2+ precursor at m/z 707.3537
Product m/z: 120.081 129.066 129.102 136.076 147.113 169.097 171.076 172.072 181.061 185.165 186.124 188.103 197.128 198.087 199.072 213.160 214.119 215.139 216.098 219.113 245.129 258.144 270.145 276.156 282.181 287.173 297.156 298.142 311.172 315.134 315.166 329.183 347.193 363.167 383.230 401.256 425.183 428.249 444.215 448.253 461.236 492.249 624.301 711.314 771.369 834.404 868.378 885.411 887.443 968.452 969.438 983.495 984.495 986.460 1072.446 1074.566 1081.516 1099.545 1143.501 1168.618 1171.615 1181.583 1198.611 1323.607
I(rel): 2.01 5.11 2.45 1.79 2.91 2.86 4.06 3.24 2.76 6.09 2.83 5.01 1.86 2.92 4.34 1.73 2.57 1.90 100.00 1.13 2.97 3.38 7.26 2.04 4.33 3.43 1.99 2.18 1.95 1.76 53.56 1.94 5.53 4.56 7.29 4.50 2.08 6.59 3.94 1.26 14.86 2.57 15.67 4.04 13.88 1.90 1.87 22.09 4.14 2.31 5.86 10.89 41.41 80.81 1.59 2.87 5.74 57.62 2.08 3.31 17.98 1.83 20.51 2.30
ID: TNVITNFYNAEK
Reliability: 0.99
PTMs: none; Elemental formula: C63H96N16O21; Matched intensity: 75%; Cleavages seen: 10 of 11; Protein match: ATP-dependent RNA helicase (LOC113496756, A0A7E5VU63); Organism: Trichoplusia ni; Observed mass: 1412.693 Da
Assignments: imm(F) 120.081 | y1-H2O 129.102 | imm(Y) 136.076 | y1 147.113 | internal VI-CO 185.165 | internal NV-CO 186.124 | a2 188.103 | internal IT-H2O 197.128 | b2-H2O 198.087 | b2-NH3 199.072 | internal VI 213.160 | internal NV 214.119 | internal IT 215.139 | b2 216.098 | y2-H2O 258.144 | y2 276.156 | a3 287.173 | b3-H2O 297.156 | b3-NH3 298.142 | b3 315.166 | y3-H2O 329.183 | y3 347.193 | internal TNF 363.167 | internal NFY 425.183 | b4 428.249 | y4 461.236 | y5 624.301 | y6 771.369 | y7-NH3 868.378 | y7 885.411 | y8-H2O 968.452 | y8-NH3 969.438 | y8 986.460 | y9 1099.545 | y10-NH3 1181.583 | y10 1198.611

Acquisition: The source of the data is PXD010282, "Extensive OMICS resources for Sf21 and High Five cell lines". Organisms in this study: Spodoptera frugiperda and Trichoplusia ni. Sample conditions: strain: High Five; material: cells; extract: tryptic peptides, high pH reversed-phase prefractionated; method: MaxQuant Andromeda peak list, HCD FTMS. The protein sample was treated with trypsin for digestion. Fragment peaks have been charge-reduced to 1+ wherever their charge could be determined.